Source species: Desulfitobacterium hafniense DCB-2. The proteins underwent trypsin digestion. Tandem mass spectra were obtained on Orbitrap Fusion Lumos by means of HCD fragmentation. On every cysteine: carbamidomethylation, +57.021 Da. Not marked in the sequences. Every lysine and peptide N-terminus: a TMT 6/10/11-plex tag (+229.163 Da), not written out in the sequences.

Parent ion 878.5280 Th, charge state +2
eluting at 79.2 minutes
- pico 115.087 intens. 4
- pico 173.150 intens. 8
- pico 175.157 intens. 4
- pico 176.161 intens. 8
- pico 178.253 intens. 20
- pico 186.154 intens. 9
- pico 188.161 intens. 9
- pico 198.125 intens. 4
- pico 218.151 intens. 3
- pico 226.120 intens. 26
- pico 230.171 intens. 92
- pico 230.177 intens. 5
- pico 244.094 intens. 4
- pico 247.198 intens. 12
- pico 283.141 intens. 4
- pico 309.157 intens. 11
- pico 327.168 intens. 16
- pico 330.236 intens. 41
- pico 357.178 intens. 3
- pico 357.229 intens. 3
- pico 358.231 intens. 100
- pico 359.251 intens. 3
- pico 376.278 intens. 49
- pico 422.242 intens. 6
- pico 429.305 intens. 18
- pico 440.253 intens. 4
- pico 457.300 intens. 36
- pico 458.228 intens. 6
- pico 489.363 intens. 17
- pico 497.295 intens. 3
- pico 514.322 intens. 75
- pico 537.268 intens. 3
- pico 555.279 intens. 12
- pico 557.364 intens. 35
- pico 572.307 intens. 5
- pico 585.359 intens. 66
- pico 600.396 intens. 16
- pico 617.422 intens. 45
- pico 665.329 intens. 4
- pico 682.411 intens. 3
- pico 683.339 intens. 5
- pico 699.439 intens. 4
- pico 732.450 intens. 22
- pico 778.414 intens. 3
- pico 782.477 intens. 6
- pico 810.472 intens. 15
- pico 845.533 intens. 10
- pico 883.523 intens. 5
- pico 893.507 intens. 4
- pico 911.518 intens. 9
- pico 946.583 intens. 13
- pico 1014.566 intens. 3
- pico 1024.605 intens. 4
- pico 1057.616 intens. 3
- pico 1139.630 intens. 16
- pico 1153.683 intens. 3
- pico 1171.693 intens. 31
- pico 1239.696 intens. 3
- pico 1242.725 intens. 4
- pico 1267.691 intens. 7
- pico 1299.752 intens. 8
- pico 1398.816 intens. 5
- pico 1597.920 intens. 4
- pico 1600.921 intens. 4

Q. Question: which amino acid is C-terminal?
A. Lysine, i.e. K.

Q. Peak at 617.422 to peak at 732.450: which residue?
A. Here the gap is 115.028, a match for aspartate (D) with its residue mass of 115.027.

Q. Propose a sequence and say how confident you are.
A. QVGAPQTIDQIK, near certain, 99%

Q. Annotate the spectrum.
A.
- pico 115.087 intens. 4 ?
- pico 173.150 intens. 8 ?
- pico 175.157 intens. 4 ?
- pico 176.161 intens. 8 ?
- pico 178.253 intens. 20 ?
- pico 186.154 intens. 9 ?
- pico 188.161 intens. 9 ?
- pico 198.125 intens. 4 int PQ-CO
- pico 218.151 intens. 3 ?
- pico 226.120 intens. 26 int PQ
- pico 230.171 intens. 92 tag ion
- pico 230.177 intens. 5 ?
- pico 244.094 intens. 4 int DQ
- pico 247.198 intens. 12 ?
- pico 283.141 intens. 4 ?
- pico 309.157 intens. 11 int PQT-H2O
- pico 327.168 intens. 16 int PQT
- pico 330.236 intens. 41 a1
- pico 357.178 intens. 3 int IDQ
- pico 357.229 intens. 3 ?
- pico 358.231 intens. 100 b1
- pico 359.251 intens. 3 y1-NH3
- pico 376.278 intens. 49 y1
- pico 422.242 intens. 6 ?
- pico 429.305 intens. 18 a2
- pico 440.253 intens. 4 int PQTI
- pico 457.300 intens. 36 b2
- pico 458.228 intens. 6 int QTID
- pico 489.363 intens. 17 y2
- pico 497.295 intens. 3 b3-NH3
- pico 514.322 intens. 75 b3
- pico 537.268 intens. 3 ?
- pico 555.279 intens. 12 int PQTID
- pico 557.364 intens. 35 a4
- pico 572.307 intens. 5 ?
- pico 585.359 intens. 66 b4
- pico 600.396 intens. 16 y3-NH3
- pico 617.422 intens. 45 y3
- pico 665.329 intens. 4 ?
- pico 682.411 intens. 3 b5
- pico 683.339 intens. 5 int PQTIDQ
- pico 699.439 intens. 4 ?
- pico 732.450 intens. 22 y4
- pico 778.414 intens. 3 ?
- pico 782.477 intens. 6 a6
- pico 810.472 intens. 15 b6
- pico 845.533 intens. 10 y5
- pico 883.523 intens. 5 a7
- pico 893.507 intens. 4 b7-H2O
- pico 911.518 intens. 9 b7
- pico 946.583 intens. 13 y6
- pico 1014.566 intens. 3 ?
- pico 1024.605 intens. 4 b8
- pico 1057.616 intens. 3 y7-NH3
- pico 1139.630 intens. 16 b9
- pico 1153.683 intens. 3 y8-H2O
- pico 1171.693 intens. 31 y8
- pico 1239.696 intens. 3 a10
- pico 1242.725 intens. 4 y9
- pico 1267.691 intens. 7 b10
- pico 1299.752 intens. 8 y10
- pico 1398.816 intens. 5 y11
- pico 1597.920 intens. 4 ?
- pico 1600.921 intens. 4 ?